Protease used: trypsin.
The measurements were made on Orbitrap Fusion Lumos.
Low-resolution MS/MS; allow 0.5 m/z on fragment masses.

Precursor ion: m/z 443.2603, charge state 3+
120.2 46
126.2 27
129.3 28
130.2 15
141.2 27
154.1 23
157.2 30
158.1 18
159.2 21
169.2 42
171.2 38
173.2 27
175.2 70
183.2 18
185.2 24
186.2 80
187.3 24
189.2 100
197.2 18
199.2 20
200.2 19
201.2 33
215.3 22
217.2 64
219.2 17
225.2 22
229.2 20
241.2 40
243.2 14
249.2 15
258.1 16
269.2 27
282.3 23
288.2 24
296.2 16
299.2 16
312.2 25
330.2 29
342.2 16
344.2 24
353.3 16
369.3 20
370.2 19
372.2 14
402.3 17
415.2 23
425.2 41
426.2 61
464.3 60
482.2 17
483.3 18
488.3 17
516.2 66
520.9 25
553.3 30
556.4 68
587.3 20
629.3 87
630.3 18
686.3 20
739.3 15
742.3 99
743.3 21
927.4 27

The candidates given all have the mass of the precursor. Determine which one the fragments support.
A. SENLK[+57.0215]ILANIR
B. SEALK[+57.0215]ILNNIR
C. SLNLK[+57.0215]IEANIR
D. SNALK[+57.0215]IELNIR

SEALK[+57.0215]ILNNIR (B). Number of matched b and y ions: 10 for A, 12 for B, 6 for C and 8 for D.

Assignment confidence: good
Peak labels: 175.2 -> y1 | 217.2 -> b2 | 288.2 -> y2 | 402.3 -> y3 | 464.3 -> y7++ or b8++ | 516.2 -> y4 | 520.9 -> b9++ or y8++ | 556.4 -> y9++ | 629.3 -> y5 | 630.3 -> y5 13C | 742.3 -> y6 | 743.3 -> y6 13C | 927.4 -> y7